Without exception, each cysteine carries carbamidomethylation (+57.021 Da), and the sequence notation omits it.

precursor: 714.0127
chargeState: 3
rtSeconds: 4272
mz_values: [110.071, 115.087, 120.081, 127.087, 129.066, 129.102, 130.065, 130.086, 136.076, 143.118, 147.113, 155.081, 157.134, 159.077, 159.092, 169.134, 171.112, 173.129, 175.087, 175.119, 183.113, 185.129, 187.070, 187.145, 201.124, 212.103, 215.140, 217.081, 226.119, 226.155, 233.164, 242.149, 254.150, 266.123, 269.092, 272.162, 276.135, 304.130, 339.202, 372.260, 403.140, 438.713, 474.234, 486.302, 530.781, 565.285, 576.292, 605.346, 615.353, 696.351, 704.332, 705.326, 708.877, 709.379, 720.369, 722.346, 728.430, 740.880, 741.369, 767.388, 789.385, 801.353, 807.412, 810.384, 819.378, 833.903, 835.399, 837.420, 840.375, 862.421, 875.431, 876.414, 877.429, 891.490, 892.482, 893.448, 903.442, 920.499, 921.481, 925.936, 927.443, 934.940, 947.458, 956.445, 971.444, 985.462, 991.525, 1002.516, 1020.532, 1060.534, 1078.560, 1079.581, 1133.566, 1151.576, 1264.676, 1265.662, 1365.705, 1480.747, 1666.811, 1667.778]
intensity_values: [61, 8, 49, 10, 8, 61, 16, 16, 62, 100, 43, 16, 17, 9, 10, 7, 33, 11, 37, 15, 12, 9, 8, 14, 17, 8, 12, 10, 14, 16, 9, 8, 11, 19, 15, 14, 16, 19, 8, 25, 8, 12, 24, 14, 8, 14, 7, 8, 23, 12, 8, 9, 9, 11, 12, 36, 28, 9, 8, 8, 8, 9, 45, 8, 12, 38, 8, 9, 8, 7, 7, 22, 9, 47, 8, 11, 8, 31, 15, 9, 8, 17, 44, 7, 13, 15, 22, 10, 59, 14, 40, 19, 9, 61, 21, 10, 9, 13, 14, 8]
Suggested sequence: GITW[+15.9949]GEDTLMEYLENPKK (prob. 90%)
Calculated monoisotopic mass: 2139.0194 Da
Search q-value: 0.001
Source protein: Cytochrome c, somatic (Cycs, P62897)
Protein positions: 57-74
Protein's organism: Mus musculus
Observed mass: 2139.016 Da
Order taken from the database: G1-I2, G5-E6, P16-K17
Peak annotations: 147.113 (y(1)), 372.260 (y(3)), 486.302 (y(4)), 615.353 (y(5)), 728.430 (y(6)), 891.490 (y(7)), 1020.532 (y(8)), 1151.576 (y(9)), 576.292 (y(9)^2), 1264.676 (y(10)), 1365.705 (y(11)), 1480.747 (y(12)), 740.880 (y(12)^2), 1666.811 (y(14)), 833.903 (y(14)^2), 934.940 (y(15)^2), 985.462 (y(16)^2), 171.112 (b(2)), 272.162 (b(3)), 474.234 (b(4)), 129.102 (y(1)-H2O), 130.086 (y(1)-NH3), 1002.516 (y(8)-H2O), 1133.566 (y(9)-H2O), 925.936 (y(15)-H2O^2), 254.150 (b(3)-H2O), 971.444 (b(9)-H2O), 143.118 (a(2)), 159.077 (internal GE-CO), 187.070 (internal GE), 187.145 (internal IT-CO), 212.103 (internal NP), 215.140 (internal IT), 217.081 (internal DT), 226.155 (internal PK), 276.135 (internal TW[+15.9949]-CO), 304.130 (internal TW[+15.9949]), 136.076 (immonium Y), 159.092 (immonium W)

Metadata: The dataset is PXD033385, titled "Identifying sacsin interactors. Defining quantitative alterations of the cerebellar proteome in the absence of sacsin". Organisms in this study: Homo sapiens and Mus musculus. The enzyme used for digestion was trypsin. Fragmentation method: HCD.